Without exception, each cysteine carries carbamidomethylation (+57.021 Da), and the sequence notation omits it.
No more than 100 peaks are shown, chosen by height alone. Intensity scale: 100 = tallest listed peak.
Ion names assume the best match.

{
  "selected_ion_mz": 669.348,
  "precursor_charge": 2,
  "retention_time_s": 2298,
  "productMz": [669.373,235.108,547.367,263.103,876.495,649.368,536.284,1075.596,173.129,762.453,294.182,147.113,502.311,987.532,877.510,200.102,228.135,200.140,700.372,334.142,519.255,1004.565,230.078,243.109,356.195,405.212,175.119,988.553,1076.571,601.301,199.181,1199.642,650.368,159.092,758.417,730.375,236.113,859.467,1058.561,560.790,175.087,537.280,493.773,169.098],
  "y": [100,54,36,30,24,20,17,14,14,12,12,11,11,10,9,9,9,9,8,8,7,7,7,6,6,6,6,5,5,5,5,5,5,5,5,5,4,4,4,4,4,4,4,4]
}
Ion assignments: 235.108 [a2], 263.103 [b2], 876.495 [y7], 649.368 [y5], 536.284 [y4], 1075.596 [y9], 762.453 [y6], 294.182 [y2], 147.113 [y1], 987.532 [y8-NH3], 200.102 [int AQ], 228.135 [int NL], 200.140 [int NL-CO], 334.142 [b3], 519.255 [y4-NH3], 243.109 [int QN], 356.195 [int QNL], 405.212 [y3-NH3], 650.368 [y5 isotope], 236.113 [a2 isotope], 859.467 [y7-NH3], 1058.561 [y9-NH3]
Candidate peptides:
1) DFAQNLLNQFK 0.99
Modifications: none
Molecular formula: C61H92N16O18
Theoretical neutral mass: 1336.6776 Da
Share of listed intensity explained: 53%
Bonds covered: 8 of 10
Observed mass: 1336.681 Da

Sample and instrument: Sample details: organism: Plasmodium falciparum; strain: NF54; extract: streptavidin pull-down of biotinylated proteins; method: nanoLC-MS/MS Orbitrap Exploris 480 DDA positive mode. Proteolytic enzyme: trypsin. Fragmentation by HCD.